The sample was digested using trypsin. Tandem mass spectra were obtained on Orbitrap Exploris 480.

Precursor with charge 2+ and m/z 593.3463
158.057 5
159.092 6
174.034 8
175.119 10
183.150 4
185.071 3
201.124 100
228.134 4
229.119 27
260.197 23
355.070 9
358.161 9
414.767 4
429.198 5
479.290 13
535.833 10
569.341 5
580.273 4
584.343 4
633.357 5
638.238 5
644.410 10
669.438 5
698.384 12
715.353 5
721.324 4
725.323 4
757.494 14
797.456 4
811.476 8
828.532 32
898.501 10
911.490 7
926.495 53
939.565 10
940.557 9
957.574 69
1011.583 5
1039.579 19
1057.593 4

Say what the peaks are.
201.124 a2, 229.119 b2, 260.197 y2, 358.161 b3, 414.767 y7²⁺, 429.198 b4, 479.290 y8²⁺, 535.833 y9²⁺, 584.343 precursor-H2O²⁺, 644.410 y5, 698.384 b6, 757.494 y6, 797.456 b7, 828.532 y7, 898.501 a8, 926.495 b8, 939.565 y8-H2O, 957.574 y8, 1011.583 a9, 1039.579 b9

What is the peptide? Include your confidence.
DIEAIRVELK, probability 99%

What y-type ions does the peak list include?
y2, y5, y6, y7, y8 and y9.

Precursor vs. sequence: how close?
Calculated m/z 593.3455 implies an error of +1.3 ppm.